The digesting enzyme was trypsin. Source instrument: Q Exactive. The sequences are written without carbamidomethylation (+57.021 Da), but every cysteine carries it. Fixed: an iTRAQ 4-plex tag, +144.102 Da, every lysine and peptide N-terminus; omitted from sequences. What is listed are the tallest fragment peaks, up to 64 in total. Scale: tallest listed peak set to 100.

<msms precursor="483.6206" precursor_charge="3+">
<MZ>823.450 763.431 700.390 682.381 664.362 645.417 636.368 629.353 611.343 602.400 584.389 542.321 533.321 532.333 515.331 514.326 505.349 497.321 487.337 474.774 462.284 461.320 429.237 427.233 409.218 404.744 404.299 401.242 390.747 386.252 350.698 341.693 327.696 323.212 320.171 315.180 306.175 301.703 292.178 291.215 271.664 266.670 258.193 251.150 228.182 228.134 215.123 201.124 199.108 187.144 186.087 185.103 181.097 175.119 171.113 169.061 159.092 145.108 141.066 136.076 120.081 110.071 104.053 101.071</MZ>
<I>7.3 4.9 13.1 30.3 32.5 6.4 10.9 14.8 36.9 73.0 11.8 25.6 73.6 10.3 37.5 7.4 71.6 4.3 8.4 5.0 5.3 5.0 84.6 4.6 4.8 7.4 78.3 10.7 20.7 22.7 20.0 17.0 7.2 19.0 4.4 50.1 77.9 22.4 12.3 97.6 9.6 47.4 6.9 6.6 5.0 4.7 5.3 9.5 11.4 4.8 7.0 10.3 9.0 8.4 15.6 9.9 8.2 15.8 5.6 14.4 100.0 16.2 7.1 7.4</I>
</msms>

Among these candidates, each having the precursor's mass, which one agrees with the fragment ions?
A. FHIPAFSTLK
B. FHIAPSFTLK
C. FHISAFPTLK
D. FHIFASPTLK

Candidate C. Count the b and y ions that match: 8 for A, 8 for B, 14 for C and 10 for D.

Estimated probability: 0.99
Peak identities: 110.071 imm. H | 120.081 imm. F | 145.108 tag ion | 171.113 internal-PT-CO | 181.097 internal-PT-H2O | 199.108 internal-PT | 201.124 internal-IS | 215.123 b(2)²⁺ | 251.150 internal-HI | 271.664 b(3)²⁺ | 291.215 y(1) | 292.178 b(1) | 301.703 y(4)²⁺ | 306.175 b(4)-H2O²⁺ | 315.180 b(4)²⁺ | 341.693 b(5)-H2O²⁺ | 350.698 b(5)²⁺ | 401.242 a(2) | 404.299 y(2) | 409.218 internal-HISA | 429.237 b(2) | 487.337 y(3)-H2O | 505.349 y(3) | 514.326 a(3) | 542.321 b(3) | 584.389 y(4)-H2O | 602.400 y(4) | 611.343 b(4)-H2O | 629.353 b(4) | 682.381 b(5)-H2O | 700.390 b(5)